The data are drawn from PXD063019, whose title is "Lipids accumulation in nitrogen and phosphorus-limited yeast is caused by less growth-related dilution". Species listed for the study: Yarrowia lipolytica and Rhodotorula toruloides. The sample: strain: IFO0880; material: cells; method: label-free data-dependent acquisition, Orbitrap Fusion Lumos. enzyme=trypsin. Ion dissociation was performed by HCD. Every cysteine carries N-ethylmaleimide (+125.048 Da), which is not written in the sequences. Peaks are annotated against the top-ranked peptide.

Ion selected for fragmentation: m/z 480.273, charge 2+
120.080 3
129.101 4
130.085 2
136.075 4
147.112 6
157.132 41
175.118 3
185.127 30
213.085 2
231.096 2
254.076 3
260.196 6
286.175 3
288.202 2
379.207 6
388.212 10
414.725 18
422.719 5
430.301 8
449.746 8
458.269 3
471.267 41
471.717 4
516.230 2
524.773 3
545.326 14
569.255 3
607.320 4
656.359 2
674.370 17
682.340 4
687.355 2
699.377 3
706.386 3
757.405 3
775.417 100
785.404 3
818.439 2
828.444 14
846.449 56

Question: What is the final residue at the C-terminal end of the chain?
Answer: Lysine [K].

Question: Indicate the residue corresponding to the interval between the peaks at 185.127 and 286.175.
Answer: The peaks are 101.048 apart, matching threonine (T) with residue mass 101.048.

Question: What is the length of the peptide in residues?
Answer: 9 amino acid residues.

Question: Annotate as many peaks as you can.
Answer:
* 129.101 = y(1)-H2O+
* 130.085 = y(1)-NH3+
* 147.112 = y(1)+
* 157.132 = a(2)+
* 185.127 = b(2)+
* 213.085 = int TQ[+0.9840]-H2O
* 231.096 = int TQ[+0.9840]
* 260.196 = y(2)+
* 286.175 = b(3)+
* 379.207 = y(7)-H2O++
* 388.212 = y(7)++
* 414.725 = y(8)-H2O++
* 430.301 = y(4)+
* 471.267 = parent-H2O++
* 545.326 = y(5)+
* 569.255 = b(6)-H2O+
* 656.359 = y(6)-H2O+
* 674.370 = y(6)+
* 682.340 = b(7)-H2O+
* 757.405 = y(7)-H2O+
* 775.417 = y(7)+
* 828.444 = y(8)-H2O+
* 846.449 = y(8)+

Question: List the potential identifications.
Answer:
  LATQ[+0.9840]DGLLK (prob. 99%)

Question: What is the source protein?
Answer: 40S ribosomal protein S21 (Rt10032_c09g3910, A0A511KHP5, Rhodotorula toruloides), residues 71 to 79 (shared; other genes: 1).

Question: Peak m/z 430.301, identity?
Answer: The peak at m/z 430.301 comes from y(4)+, that is, the last 4 residues (GLLK), charge 1+.

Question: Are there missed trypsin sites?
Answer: Zero missed sites.

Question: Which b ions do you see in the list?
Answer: b2 and b3.